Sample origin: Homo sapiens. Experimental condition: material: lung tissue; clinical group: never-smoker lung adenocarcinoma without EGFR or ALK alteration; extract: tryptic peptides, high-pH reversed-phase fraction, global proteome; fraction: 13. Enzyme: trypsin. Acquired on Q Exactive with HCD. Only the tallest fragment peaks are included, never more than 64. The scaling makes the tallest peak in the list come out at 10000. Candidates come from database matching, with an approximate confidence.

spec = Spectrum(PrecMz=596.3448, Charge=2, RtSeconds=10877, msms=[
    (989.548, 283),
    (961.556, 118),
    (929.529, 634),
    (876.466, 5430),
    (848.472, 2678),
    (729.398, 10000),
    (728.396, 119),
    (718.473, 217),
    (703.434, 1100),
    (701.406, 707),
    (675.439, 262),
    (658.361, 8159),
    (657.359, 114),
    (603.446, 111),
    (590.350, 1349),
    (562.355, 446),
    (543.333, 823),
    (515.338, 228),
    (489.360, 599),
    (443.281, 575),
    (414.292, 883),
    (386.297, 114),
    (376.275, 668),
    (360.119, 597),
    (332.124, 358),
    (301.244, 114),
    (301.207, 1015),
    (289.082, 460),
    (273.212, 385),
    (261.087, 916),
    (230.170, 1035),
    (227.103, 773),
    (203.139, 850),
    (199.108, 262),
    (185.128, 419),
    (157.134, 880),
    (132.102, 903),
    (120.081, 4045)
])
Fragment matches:
| m/z | ion |
|---|---|
| 132.102 | y_1+ +I |
| 203.139 | y_2+ +A |
| 301.207 | b_1+ +(tmt)-A |
| 414.292 | b_2+ +L |
| 543.333 | b_3+ +E |
| 658.361 | b_4+ +D |
| 729.398 | b_5+ +A |
| 876.466 | b_6+ +F |
| 989.548 | b_7+ +L |
| 185.128 | y_2-H2O+ |
| 273.212 | a_1+ |
| 386.297 | a_2+ |
| 515.338 | a_3+ |
| 701.406 | a_5+ |
| 848.472 | a_6+ |
| 961.556 | a_7+ |
| 120.081 | imm. F |
| 230.170 | tag ion |
Candidate: (tmt)-ALEDAFLAI, 0.99
Mods: a TMT 6/10/11-plex tag on the N-terminus | Molecular formula: C53[13C]4H91N10[15N]O16 | Precursor mass error: +0.1 ppm | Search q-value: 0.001 | Source protein: Protein phosphatase 1G (PPM1G, O15355) | Organism: Homo sapiens | Measured neutral mass: 1190.675 Da